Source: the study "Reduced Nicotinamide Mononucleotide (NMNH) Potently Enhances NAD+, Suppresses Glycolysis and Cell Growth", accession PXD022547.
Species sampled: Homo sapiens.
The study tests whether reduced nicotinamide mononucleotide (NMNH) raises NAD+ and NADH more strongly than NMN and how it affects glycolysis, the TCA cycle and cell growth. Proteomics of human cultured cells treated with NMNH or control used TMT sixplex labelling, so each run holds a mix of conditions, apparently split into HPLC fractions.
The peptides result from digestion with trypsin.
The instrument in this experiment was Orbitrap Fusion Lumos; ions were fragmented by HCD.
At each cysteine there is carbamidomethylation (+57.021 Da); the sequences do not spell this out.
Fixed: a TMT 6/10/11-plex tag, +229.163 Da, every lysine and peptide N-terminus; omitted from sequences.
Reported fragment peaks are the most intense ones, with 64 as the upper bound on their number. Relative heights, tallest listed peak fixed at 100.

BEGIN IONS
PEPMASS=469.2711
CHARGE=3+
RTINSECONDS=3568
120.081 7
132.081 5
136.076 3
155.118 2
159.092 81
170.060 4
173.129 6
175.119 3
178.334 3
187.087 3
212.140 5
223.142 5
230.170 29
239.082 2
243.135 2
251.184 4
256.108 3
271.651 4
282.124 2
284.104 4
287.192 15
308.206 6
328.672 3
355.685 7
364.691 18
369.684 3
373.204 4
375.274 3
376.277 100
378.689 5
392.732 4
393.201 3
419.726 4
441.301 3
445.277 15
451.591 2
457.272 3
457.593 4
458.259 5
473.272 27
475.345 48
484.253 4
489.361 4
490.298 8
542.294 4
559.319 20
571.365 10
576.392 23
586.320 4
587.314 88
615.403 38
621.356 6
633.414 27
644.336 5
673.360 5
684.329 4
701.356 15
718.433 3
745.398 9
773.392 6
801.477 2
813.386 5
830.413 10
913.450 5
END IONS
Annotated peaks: 376.277 = y1, 475.345 = y2, 576.392 = y3, 633.414 = y4, 287.192 = b1, 473.272 = b2, 587.314 = b3, 773.392 = b4, 830.413 = b5, 615.403 = y4-H2O, 308.206 = y4-H2O²⁺, 801.477 = y5-H2O, 813.386 = b5-NH3, 913.450 = b6-H2O, 445.277 = a2, 559.319 = a3, 745.398 = a4, 159.092 = immonium W, 230.170 = tag ion
Putative peptide: GWNWGTVK (confidence 0.99)
PTMs: only the fixed ones
Chemical formula: C61[13C]8H102N14[15N]2O15
Monoisotopic mass: 1404.7920 Da
Precursor error: -0.4 ppm
Share of listed intensity explained: 72%
Bond coverage: 7 of 7
Protein match: FACT complex subunit SSRP1 (SSRP1, Q08945)
Protein's organism: Homo sapiens
Neutral mass: 1404.791 Da
Stretches of unproven order: none